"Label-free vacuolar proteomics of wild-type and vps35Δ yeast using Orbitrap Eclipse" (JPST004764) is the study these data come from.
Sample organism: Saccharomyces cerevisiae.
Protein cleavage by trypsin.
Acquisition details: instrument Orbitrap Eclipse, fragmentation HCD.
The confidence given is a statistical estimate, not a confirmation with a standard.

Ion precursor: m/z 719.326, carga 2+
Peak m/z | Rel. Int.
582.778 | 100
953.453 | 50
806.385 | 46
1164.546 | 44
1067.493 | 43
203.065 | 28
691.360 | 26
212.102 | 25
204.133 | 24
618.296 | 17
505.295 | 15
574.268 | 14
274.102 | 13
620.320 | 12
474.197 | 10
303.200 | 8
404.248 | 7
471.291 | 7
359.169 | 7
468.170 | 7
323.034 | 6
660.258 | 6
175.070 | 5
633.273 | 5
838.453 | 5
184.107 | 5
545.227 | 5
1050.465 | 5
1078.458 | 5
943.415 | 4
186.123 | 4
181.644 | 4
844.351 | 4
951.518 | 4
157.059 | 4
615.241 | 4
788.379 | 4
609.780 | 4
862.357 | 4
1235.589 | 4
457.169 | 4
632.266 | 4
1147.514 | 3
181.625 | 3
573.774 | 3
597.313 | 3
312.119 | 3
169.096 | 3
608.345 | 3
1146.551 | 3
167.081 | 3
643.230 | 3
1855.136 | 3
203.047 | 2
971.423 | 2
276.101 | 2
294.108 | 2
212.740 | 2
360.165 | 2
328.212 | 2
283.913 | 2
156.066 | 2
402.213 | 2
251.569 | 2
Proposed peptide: SDAPNFDADTTVGK
Chance of being right: 99%
Chemical formula: C60H92N16O25; Intensity explained: 83%; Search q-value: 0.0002; Source protein: Peroxiredoxin PRX1, mitochondrial (PRX1, P34227); Neutral mass: 1436.637 Da
Explained peaks:
  169.10 internal AP
  175.07 a2
  184.11 internal PN-28
  186.12 y2-18
  203.07 b2
  204.13 y2
  212.10 internal PN
  274.10 b3
  303.20 y3
  359.17 internal PNF
  404.25 y4
  468.17 b5-17
  474.20 internal PNFD
  505.30 y5
  573.77 y11-18^2+
  574.27 y11-17^2+
  582.78 y11^2+
  609.78 y12-17^2+
  615.24 b6-17
  618.30 y12^2+
  620.32 y6
  632.27 b6
  660.26 internal PNFDAD
  691.36 y7
  788.38 y8-18
  806.39 y8
  953.45 y9
  1050.47 y10-17
  1067.49 y10
  1147.51 y11-17
  1164.55 y11
  1235.59 y12